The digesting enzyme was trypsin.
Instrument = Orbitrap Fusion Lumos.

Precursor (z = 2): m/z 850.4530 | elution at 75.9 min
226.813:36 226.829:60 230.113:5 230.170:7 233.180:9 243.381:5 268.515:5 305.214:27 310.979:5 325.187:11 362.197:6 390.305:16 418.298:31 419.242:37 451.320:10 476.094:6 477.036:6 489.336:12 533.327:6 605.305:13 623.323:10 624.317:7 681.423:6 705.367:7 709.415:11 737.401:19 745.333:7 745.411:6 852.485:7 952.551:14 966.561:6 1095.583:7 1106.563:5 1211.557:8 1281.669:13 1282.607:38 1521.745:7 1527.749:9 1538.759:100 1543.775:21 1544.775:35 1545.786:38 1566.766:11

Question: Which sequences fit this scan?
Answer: [TMTpro]-IAGYSLGEADMLR
Probability correct: 99%

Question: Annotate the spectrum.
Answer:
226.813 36 ?
226.829 60 ?
230.113 5 ?
230.170 7 ?
233.180 9 ?
243.381 5 ?
268.515 5 ?
305.214 27 intact tag
310.979 5 ?
325.187 11 ?
362.197 6 ?
390.305 16 a1
418.298 31 b1
419.242 37 y3
451.320 10 ?
476.094 6 ?
477.036 6 ?
489.336 12 b2
533.327 6 ?
605.305 13 y5
623.323 10 ?
624.317 7 ?
681.423 6 a4
705.367 7 ?
709.415 11 b4
737.401 19 ?
745.333 7 ?
745.411 6 ?
852.485 7 ?
952.551 14 ?
966.561 6 b7
1095.583 7 b8
1106.563 5 ?
1211.557 8 y11
1281.669 13 b10
1282.607 38 y12
1521.745 7 ?
1527.749 9 ?
1538.759 100 ?
1543.775 21 ?
1544.775 35 ?
1545.786 38 ?
1566.766 11 ?

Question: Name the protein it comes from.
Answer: DNA polymerase III subunit alpha (dnaE, Q6MLD4), residues 699 to 711.